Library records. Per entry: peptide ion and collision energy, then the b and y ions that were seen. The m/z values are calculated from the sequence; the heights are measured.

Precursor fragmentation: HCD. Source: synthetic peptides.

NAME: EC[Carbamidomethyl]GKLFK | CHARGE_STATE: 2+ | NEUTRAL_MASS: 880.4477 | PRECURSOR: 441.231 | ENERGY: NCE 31
147.11=100 y_1; 290.08=8 b_2
294.18=74 y_2; 296.69=5 y_5^2+
376.71=33 y_6^2+; 407.27=44 y_3
475.20=2 b_4; 535.36=8 y_4
588.28=8 b_5; 592.38=64 y_5
735.35=13 b_6; 752.41=12 y_6

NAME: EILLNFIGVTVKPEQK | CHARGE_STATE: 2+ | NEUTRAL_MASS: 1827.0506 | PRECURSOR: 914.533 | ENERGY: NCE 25
356.22=33 b_3; 501.27=83 y_4
629.36=17 y_5; 730.41=33 b_6
736.93=33 y_13^2+; 793.47=33 y_14^2+
829.48=50 y_7; 843.50=17 b_7
985.57=100 y_9; 999.59=17 b_9
1098.65=50 y_10; 1245.72=33 y_11
1359.76=33 y_12

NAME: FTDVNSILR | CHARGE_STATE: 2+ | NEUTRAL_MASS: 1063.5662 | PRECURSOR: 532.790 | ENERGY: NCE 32
175.12=8 y_1; 249.12=15 b_2
288.20=5 y_2; 364.15=15 b_3
401.29=4 y_3; 488.32=14 y_4
602.36=46 y_5; 701.43=32 y_6
816.46=100 y_7; 917.51=38 y_8

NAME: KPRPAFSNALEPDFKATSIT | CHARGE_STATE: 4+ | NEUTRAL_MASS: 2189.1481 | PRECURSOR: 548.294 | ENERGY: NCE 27
120.07=73 y_1; 233.15=2 y_2
382.26=2 b_3; 441.73=2 y_8^2+
449.75=18 b_8^2+; 485.27=100 b_9^2+
490.26=20 y_9^2+; 541.81=56 b_10^2+
606.33=80 b_11^2+; 620.36=2 y_6
624.33=2 b_17^3+; 653.34=2 b_18^3+
697.41=2 b_6; 703.86=1 y_13^2+
712.37=9 b_13^2+; 747.38=10 y_14^2+
767.43=4 y_7; 784.45=1 b_7
785.90=10 b_14^2+; 849.95=2 b_15^2+
882.46=2 y_8; 885.47=3 b_16^2+
898.49=3 b_8; 935.99=1 b_17^2+
969.53=10 b_9; 979.51=24 y_9
1082.61=4 b_10; 1211.65=9 b_11